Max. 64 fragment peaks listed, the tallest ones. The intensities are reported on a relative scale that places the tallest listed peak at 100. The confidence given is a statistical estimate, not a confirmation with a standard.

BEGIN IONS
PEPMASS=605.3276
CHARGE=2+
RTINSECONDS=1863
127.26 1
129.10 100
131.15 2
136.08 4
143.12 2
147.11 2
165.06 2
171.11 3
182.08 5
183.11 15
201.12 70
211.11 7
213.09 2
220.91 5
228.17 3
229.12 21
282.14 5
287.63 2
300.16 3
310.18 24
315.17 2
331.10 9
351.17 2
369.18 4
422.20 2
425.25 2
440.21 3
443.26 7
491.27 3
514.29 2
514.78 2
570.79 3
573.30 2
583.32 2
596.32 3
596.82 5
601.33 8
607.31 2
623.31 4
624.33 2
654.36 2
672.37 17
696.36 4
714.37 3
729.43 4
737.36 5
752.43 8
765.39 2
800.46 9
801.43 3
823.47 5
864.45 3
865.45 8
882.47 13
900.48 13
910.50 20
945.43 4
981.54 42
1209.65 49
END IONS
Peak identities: 182.08 y1, 310.18 y2, 752.43 y6, 823.47 y7, 910.50 y8, 981.54 y9, 491.27 y9^2, 229.12 b2, 300.16 b3, 714.37 b7, 900.48 b9, 607.31 y5-NH3, 211.11 b2-H2O, 282.14 b3-H2O, 369.18 b4-H2O, 440.21 b5-H2O, 696.36 b7-H2O, 882.47 b9-H2O, 201.12 a2, 596.32 precursor-H2O^2, 1209.65 precursor, 143.12 internal-VA-CO, 171.11 internal-VA, 228.17 internal-VK, 315.17 internal-QSV, 443.26 internal-KQSV, 136.08 imm(Y)
Match: EVASAKQSVKY, firm
Theoretical neutral mass: 1208.6401 Da | Explained intensity: 58% | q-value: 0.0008 | Protein match: Zinc finger protein 131 (ZNF131, P52739) | Protein positions: 189-199 | Species: Homo sapiens | Measured neutral mass: 1208.641 Da | Residues whose order the peaks leave open: E1-V2, K6-Q7, S8-V9

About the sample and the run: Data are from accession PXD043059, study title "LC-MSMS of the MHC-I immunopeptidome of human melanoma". The sample was prepared from Homo sapiens. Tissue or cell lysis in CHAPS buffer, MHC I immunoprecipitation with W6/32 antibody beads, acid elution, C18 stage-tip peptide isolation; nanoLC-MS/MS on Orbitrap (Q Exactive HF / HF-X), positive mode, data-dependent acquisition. Recorded for this sample: extract: MHC class I immunoprecipitated peptides. Undigested sample; no protease applied.